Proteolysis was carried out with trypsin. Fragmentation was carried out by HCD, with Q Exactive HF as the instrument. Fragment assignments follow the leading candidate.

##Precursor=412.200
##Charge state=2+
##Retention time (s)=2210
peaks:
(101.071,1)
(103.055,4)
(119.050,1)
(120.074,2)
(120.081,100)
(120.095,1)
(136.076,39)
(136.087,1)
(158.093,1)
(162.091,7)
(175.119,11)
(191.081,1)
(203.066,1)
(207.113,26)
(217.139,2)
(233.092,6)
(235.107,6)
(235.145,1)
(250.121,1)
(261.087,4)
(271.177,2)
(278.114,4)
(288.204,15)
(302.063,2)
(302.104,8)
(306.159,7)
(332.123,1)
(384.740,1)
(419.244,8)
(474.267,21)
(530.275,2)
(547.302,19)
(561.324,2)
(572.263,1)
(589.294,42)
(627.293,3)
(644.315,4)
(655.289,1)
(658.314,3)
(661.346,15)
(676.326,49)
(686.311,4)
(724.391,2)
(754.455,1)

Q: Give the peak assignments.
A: 120.08 (imm F), 158.09 (y1-NH3), 175.12 (y1), 203.07 (internal SD), 207.11 (a2), 235.11 (b2), 271.18 (y2-NH3), 288.20 (y2), 332.12 (b3-H2O), 474.27 (y4), 572.26 (y5-NH3), 589.29 (y5), 658.31 (y6-H2O), 676.33 (y6)

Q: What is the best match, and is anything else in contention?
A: FSDGEIR
Posterior probability: 0.99